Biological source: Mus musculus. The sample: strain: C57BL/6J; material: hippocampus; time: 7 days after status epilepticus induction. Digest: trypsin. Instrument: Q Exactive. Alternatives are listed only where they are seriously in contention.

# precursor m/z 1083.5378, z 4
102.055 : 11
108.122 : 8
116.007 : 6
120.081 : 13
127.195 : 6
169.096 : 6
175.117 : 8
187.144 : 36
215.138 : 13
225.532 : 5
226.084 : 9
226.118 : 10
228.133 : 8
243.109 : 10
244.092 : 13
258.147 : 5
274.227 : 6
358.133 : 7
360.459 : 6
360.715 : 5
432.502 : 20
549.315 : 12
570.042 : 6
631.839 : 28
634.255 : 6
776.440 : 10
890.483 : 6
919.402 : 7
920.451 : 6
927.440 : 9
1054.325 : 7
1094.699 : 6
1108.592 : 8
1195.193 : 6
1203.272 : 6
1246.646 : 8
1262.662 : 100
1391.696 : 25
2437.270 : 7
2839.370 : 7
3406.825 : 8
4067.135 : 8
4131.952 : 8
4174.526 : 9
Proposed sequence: TLNQDEFASFPHLEELELNENIVSAVEPGAFNNLFNLR
Conf.: 60%
Runners-up: n/a
Precursor neutral mass: 4330.122 Da
Fragment assignments:
m/z 102.055: imm E
m/z 120.081: imm F
m/z 175.117: y1
m/z 187.144: a2
m/z 215.138: b2
m/z 226.118: internal PGA
m/z 228.133: internal LN
m/z 243.109: internal NQ
m/z 244.092: internal QD
m/z 358.133: internal NQD
m/z 549.315: y4
m/z 631.839: y11 2+
m/z 776.440: y6
m/z 890.483: y7
m/z 919.402: b8
m/z 927.440: b16-H2O 2+
m/z 1108.592: y9
m/z 1262.662: y11
m/z 1391.696: y12